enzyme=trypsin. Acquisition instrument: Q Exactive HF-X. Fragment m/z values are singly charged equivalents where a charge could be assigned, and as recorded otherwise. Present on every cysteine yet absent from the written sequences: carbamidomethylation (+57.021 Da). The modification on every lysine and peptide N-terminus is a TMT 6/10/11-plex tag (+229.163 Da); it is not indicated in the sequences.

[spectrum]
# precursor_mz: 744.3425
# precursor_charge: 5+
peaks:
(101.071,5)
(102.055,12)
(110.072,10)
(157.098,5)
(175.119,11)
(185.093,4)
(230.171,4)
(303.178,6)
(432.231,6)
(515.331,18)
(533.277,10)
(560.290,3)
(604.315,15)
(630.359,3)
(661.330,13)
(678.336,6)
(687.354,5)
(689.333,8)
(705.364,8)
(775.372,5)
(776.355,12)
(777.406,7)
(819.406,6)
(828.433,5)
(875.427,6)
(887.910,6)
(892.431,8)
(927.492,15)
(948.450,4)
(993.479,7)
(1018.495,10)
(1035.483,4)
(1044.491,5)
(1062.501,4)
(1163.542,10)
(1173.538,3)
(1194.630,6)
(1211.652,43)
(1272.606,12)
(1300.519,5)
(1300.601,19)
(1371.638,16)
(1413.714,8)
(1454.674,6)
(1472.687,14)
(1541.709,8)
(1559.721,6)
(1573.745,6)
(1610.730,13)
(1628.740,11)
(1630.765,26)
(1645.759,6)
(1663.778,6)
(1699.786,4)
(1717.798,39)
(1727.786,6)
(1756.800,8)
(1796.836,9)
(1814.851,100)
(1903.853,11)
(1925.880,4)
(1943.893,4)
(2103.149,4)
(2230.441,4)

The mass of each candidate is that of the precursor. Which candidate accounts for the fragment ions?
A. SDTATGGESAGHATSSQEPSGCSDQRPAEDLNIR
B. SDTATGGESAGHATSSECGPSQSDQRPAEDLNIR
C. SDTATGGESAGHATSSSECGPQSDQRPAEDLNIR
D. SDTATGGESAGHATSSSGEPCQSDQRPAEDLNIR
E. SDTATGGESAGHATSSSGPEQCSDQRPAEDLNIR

Answer: A

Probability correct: 99%
Peaks accounted for:
1814.851,y16
1211.652,y10
1717.798,y15
1630.765,y14
1300.601,b12
515.331,y4
1371.638,b13
604.315,b4
927.492,y8
1472.687,b14
1272.606,a12
102.055,imm. E
175.119,y1
1628.740,b16-H2O
1903.853,b18
110.072,imm. H
1163.542,b11
533.277,b3
1796.836,y16-H2O
1756.800,b17-H2O
705.364,b5
1413.714,y12
1541.709,b15-H2O
1454.674,b14-H2O
819.406,b7
1573.745,y13
887.910,b17²⁺
432.231,b2
1559.721,b15
1194.630,y10-NH3
687.354,b5-H2O
101.071,imm. Q
157.098,int. PS-CO
185.093,int. PS
1943.893,y17
1699.786,y15-H2O
230.171,whole tag
1925.880,y17-H2O
1035.483,b9
948.450,b8
630.359,y5